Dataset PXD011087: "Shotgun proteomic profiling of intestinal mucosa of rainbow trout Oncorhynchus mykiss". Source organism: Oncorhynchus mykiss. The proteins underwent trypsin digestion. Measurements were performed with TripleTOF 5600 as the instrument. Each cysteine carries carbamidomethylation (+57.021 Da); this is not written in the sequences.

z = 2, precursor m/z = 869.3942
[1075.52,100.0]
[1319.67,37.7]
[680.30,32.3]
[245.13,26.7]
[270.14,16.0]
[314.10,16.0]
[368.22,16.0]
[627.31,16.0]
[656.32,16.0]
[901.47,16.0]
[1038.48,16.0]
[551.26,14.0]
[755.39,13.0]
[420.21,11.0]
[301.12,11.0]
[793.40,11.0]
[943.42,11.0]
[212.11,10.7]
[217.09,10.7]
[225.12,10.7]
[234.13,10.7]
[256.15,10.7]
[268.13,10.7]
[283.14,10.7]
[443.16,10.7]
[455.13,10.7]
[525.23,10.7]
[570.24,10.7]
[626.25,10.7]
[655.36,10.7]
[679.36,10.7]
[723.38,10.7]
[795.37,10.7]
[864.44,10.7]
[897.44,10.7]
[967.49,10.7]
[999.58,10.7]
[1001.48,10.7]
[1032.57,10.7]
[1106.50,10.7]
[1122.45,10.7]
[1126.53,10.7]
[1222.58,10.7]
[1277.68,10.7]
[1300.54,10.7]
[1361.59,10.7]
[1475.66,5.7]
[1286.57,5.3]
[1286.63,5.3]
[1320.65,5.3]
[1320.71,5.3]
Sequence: ESDSPFPNAIEMCLK
ID confidence: 0.99
Next best: none
PTMs: only the fixed ones
Elemental formula: C74H116N18O26S2
Theoretical neutral mass: 1736.7750 Da
Mass error: -0.6 ppm
Cleavages seen: 7 of 14
Residues whose order the peaks leave open: E1-S4, P7-N8, M12-K15
Ions assigned:
314.10 → b3-H2O
551.26 → y4
680.30 → y5
793.40 → y6
864.44 → y7
1075.52 → y9
1222.58 → y10
1300.54 → b12-H2O
1319.67 → y11